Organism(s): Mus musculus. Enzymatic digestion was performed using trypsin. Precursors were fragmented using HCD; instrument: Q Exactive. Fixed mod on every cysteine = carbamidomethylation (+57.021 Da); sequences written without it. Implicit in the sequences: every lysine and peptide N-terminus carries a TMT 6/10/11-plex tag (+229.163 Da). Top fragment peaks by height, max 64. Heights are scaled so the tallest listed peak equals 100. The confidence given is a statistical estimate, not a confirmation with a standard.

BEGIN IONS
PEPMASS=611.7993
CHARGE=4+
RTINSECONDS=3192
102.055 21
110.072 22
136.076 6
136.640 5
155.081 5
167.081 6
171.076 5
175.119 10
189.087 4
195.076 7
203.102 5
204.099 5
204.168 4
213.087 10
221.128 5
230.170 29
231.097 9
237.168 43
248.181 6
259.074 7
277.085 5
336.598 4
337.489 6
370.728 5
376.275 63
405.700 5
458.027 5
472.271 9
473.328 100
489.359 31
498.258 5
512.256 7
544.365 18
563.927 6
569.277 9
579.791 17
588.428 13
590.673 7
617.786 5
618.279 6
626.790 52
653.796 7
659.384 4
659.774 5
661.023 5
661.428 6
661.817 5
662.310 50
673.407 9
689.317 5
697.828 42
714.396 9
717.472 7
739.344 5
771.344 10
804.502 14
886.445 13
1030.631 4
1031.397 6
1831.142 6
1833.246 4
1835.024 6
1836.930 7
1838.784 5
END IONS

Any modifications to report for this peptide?
Yes. Modification list: oxidation on M12.

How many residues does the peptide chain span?
18 residues.

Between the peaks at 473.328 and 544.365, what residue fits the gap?
The residue matching the gap of 71.037 is alanine (A), residue mass 71.037.

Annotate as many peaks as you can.
y1 376.275 | y2 473.328 | y2(2+) 237.168 | y3 544.365 | y4 673.407 | b2 472.271 | b4 714.396 | b6 886.445 | b7(2+) 512.256 | b8(2+) 569.277 | b9(2+) 626.790 | b10(2+) 662.310 | b11(2+) 697.828 | b12(2+) 771.344 | b9-18(2+) 617.786 | b9-17(2+) 618.279 | b10-17(2+) 653.796 | b11-17(2+) 689.317 | int(ET-28) 203.102 | int(ET-18) 213.087 | int(ET) 231.097 | int(M[Oxidation]E-18) 259.074 | int(M[Oxidation]E) 277.085 | E immonium 102.055 | H immonium 110.072 | intact tag 230.170

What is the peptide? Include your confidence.
QNLEGDHNDAAM[Oxidation]ETEAPK
P(correct): 0.99